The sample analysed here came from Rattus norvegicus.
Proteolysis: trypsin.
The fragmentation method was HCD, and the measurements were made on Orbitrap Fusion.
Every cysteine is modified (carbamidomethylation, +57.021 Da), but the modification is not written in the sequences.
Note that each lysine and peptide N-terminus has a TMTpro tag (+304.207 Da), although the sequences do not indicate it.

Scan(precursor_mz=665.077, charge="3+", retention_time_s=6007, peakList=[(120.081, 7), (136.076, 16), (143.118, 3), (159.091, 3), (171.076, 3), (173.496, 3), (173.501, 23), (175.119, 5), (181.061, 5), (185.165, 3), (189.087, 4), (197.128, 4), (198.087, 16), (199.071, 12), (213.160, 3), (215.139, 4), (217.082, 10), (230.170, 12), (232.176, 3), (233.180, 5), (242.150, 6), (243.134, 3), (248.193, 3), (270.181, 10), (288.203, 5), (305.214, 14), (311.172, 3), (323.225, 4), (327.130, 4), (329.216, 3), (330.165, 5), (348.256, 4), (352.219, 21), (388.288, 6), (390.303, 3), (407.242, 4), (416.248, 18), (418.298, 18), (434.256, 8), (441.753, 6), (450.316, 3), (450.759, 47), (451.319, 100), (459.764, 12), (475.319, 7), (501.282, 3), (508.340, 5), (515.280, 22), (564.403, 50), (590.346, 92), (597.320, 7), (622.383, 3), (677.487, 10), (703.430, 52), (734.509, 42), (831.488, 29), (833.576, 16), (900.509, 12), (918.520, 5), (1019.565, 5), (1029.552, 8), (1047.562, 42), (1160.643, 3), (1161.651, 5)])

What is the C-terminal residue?
Lysine [K].

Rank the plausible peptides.
1) IGDLQSEIVGLLK | very high

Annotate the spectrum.
185.17 -> internal IV-28; 189.09 -> internal SE-28; 199.07 -> internal SE-18; 213.16 -> internal IV; 215.14 -> internal EI-28; 217.08 -> internal SE; 242.15 -> internal LQ; 243.13 -> internal EI; 270.18 -> internal IVG; 305.21 -> cleaved tag; 330.17 -> internal SEI; 390.30 -> a1; 418.30 -> b1; 451.32 -> y1; 475.32 -> b2; 564.40 -> y2; 590.35 -> b3; 677.49 -> y3; 703.43 -> b4; 734.51 -> y4; 831.49 -> b5; 833.58 -> y5; 900.51 -> b6-18; 918.52 -> b6; 1019.57 -> a7; 1029.55 -> b7-18; 1047.56 -> b7; 1160.64 -> b8